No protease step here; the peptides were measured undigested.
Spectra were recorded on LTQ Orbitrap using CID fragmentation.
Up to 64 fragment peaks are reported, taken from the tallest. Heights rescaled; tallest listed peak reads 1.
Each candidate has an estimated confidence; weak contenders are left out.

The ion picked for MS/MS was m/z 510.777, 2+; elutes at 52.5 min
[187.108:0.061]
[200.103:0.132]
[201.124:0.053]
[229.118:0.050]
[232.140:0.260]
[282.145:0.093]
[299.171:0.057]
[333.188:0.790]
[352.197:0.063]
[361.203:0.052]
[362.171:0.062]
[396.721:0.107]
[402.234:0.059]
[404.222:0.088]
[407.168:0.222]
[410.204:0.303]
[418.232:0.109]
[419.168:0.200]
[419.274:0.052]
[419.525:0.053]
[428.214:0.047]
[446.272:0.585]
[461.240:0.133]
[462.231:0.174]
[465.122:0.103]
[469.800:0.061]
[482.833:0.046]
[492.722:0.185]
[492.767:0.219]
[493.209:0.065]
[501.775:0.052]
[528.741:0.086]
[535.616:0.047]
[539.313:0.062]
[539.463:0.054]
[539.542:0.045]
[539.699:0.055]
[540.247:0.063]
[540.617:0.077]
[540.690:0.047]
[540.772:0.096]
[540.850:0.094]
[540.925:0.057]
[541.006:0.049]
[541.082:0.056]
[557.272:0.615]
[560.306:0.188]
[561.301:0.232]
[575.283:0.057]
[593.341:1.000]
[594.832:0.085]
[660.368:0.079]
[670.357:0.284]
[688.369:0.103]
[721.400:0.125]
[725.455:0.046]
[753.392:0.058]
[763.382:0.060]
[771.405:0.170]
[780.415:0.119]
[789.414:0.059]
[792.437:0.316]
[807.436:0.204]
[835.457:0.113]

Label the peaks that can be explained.
ion	m/z
y2 +GR	232.140
y3 +T	333.188
y4 +L	446.272
y5 +F	593.341
y6 +Q	721.400
y6^2	361.203
y7 +A	792.437
y7^2	396.721
b2 +EV	229.118
b4 +AQ	428.214
b5 +F	575.283
b6 +L	688.369
b7 +T	789.414
y6-H2O^2	352.197
b3-H2O	282.145
b4-H2O	410.204
b5-H2O	557.272
b6-H2O	670.357
b7-H2O	771.405
a2	201.124
a6	660.368
precursor-H2O^2	501.775
internal AQ	200.103
internal VAQ	299.171

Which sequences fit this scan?
EVAQFLTGR (0.99)

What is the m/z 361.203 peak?
The peak at m/z 361.203 belongs to y6^2, i.e. the last 6 residues (QFLTGR), charge 2+.

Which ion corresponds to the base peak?
Peak at m/z 593.341, assigned y5: the last 5 residues (FLTGR), charge 1+.